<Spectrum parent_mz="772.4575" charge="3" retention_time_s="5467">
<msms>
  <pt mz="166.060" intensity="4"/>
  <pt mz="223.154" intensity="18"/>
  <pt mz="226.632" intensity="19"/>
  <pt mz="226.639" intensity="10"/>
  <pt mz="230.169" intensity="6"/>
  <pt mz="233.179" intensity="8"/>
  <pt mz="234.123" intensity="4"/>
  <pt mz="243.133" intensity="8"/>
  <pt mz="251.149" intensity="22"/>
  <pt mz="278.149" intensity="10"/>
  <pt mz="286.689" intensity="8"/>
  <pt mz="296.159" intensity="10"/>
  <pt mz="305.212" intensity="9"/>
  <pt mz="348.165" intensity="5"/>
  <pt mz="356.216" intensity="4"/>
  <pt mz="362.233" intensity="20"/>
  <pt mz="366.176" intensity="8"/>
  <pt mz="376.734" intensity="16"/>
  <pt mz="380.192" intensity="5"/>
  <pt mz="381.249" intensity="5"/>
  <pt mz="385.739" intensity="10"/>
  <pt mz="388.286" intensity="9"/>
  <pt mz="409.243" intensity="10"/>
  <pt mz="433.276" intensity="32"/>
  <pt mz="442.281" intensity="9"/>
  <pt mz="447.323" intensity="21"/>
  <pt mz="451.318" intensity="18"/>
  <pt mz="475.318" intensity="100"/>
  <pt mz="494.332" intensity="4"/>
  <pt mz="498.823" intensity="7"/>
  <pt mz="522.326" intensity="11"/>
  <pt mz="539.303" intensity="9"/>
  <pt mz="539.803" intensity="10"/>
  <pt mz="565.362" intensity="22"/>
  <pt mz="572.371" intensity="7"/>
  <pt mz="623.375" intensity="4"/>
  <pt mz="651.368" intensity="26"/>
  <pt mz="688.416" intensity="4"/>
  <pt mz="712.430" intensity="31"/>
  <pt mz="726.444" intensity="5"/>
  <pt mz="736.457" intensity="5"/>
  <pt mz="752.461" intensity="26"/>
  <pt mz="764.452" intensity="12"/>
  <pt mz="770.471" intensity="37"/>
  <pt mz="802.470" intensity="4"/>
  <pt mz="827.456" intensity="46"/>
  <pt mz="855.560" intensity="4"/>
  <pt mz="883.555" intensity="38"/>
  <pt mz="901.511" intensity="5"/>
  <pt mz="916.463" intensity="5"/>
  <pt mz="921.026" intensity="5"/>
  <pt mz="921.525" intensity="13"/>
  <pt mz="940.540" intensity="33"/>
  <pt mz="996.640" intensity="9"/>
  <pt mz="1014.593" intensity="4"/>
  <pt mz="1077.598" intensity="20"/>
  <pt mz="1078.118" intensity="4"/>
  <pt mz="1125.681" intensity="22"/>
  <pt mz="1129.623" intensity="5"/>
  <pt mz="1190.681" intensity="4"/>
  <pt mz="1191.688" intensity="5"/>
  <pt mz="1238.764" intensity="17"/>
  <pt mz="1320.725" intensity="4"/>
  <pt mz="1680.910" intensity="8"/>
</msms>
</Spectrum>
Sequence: [TMTpro]-GLPPTLLELHLDFNK[TMTpro], probability 99%
Modified residues: a TMTpro tag on the N-terminus and a TMTpro tag on K15 | Chemical formula: C96[13C]14H177N21[15N]4O28 | Monoisotopic mass: 2314.3546 Da | Error: -1.7 ppm | Share of listed intensity explained: 74% | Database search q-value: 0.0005 | Protein match: Asporin (Aspn, Q99MQ4) | Location: 231-245 | Organism: Mus musculus | Precursor neutral mass: 2314.351 Da
Fragment matches: 223.154 int. LH-CO | 243.133 int. LE | 251.149 int. LH | 278.149 int. PPT-H2O | 296.159 int. PPT | 305.212 cleaved tag | 356.216 int. LLE | 362.233 b1 | 366.176 int. HLD | 380.192 int. ELH | 409.243 int. LPPT | 447.323 a2 | 451.318 y1 | 475.318 b2 | 522.326 int. PPTLL | 539.303 y6^2 | 539.803 y6^2 13C | 565.362 y2 | 572.371 b3 | 651.368 int. PPTLLE | 688.416 b10^2 | 712.430 y3 | 752.461 b5-H2O | 770.471 b5 | 802.470 b12^2 | 827.456 y4 | 855.560 a6 | 883.555 b6 | 921.026 y13^2 | 940.540 y5 | 996.640 b7 | 1077.598 y6 | 1125.681 b8 | 1190.681 y7 | 1191.688 y7 13C | 1238.764 b9

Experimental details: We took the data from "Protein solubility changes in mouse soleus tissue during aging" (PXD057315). The analysed material came from Mus musculus. Experimental condition: run type: fraction series; material: soleus muscle; fraction: 30. For digestion, trypsin was used. Data were collected with HCD fragmentation on Orbitrap Exploris 480.